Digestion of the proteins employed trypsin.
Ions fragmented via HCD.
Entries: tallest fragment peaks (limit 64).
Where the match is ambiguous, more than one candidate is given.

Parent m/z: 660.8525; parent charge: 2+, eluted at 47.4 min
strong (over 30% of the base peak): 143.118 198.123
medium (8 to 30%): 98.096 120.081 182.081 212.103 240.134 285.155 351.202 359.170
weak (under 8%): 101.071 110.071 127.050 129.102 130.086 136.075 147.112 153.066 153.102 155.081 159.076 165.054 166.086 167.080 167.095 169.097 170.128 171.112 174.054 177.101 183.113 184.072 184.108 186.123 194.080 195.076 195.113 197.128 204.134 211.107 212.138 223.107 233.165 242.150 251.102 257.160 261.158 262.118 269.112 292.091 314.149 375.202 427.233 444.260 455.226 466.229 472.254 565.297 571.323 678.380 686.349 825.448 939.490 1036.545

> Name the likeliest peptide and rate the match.
(+57.02)-LNPNFLVDFGK, probability 0.90

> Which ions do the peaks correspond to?
120.081 -> imm(F) | 129.102 -> y1-H2O | 130.086 -> y1-NH3 | 143.118 -> a1 | 147.112 -> y1 | 171.112 -> b1 | 184.108 -> internal NP-CO | 186.123 -> y2-H2O | 204.134 -> y2 | 212.103 -> internal NP | 233.165 -> internal FL-CO | 257.160 -> a2 | 261.158 -> internal FL | 262.118 -> internal NF | 285.155 -> b2 | 351.202 -> y3 | 359.170 -> internal PNF | 375.202 -> internal NFL | 466.229 -> y4 | 472.254 -> internal PNFL | 565.297 -> y5 | 571.323 -> internal PNFLV | 678.380 -> y6 | 686.349 -> internal PNFLVD | 825.448 -> y7 | 939.490 -> y8 | 1036.545 -> y9